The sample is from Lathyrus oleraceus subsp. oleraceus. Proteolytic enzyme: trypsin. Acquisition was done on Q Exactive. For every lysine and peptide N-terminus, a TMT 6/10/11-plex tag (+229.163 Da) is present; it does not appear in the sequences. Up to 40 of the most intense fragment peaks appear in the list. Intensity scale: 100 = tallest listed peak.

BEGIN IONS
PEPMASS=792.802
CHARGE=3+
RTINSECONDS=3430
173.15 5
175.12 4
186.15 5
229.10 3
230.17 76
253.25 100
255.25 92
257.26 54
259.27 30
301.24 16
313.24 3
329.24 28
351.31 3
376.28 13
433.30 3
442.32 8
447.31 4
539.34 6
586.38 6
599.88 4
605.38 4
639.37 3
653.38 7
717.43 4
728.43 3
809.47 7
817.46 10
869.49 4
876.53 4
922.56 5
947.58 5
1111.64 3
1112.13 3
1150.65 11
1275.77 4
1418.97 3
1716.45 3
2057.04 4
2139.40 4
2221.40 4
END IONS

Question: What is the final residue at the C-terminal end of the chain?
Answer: Lysine (K)

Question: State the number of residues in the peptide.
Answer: 16 residues long.

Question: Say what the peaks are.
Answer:
376.28 y1
539.34 y2
653.38 y3
809.47 y5
922.56 y6
1150.65 y8
329.24 b1
442.32 b2
586.38 b4
869.49 b7
301.24 a1
230.17 whole tag

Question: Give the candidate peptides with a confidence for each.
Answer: VISGPGEKPMIGVNYK, probability 0.99

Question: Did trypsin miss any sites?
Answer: Count: 0.